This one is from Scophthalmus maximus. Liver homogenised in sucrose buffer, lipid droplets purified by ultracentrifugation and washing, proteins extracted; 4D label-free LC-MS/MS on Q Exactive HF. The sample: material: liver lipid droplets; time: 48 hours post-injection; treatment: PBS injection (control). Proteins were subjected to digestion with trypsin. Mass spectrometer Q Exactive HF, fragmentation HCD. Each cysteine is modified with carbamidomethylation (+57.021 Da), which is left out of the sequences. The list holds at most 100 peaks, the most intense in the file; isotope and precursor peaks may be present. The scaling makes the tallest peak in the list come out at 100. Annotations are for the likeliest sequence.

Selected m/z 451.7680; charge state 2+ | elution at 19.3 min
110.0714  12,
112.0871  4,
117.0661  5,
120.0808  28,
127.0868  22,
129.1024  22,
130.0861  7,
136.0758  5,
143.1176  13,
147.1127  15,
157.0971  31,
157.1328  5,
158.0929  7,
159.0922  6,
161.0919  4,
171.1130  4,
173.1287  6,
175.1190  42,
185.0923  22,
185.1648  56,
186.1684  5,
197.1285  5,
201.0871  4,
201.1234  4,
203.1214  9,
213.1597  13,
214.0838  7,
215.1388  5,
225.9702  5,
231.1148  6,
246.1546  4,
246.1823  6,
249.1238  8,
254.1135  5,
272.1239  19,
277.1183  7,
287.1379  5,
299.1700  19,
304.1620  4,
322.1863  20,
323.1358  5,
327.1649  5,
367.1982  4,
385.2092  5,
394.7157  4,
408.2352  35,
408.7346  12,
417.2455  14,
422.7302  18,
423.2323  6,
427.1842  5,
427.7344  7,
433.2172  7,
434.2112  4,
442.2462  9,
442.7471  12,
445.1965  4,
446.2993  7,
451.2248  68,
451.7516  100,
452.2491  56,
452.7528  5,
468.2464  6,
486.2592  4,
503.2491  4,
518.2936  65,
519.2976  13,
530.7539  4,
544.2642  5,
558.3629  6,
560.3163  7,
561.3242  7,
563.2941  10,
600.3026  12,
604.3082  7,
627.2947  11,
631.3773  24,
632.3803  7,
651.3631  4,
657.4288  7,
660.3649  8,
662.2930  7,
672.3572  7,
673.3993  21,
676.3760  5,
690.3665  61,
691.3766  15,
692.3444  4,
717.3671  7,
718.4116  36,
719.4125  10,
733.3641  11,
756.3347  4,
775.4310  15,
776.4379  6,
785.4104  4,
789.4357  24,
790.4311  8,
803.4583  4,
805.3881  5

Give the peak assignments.
147.11: y1+, 246.18: y2+, 446.30: y4+, 561.32: y5+, 690.37: y6+, 789.44: y7+, 213.16: b2+, 544.26: b5+, 129.10: y1-H2O+, 130.09: y1-NH3+, 215.14: y4-NH3++, 672.36: y6-H2O+, 185.16: a2+, 445.20: internal EDSL, 186.17: a2+ isotope

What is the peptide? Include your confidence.
LVEDSLVK, 90%

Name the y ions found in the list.
y1, y2, y4, y5, y6 and y7.

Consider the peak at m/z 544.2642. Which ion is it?
m/z 544.2642, ion b5+, the first 5 residues (LVEDS), charge 1+.

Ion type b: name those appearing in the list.
b2 and b5.

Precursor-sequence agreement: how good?
The calculated value is m/z 451.7633, and the resulting error is +10.4 ppm.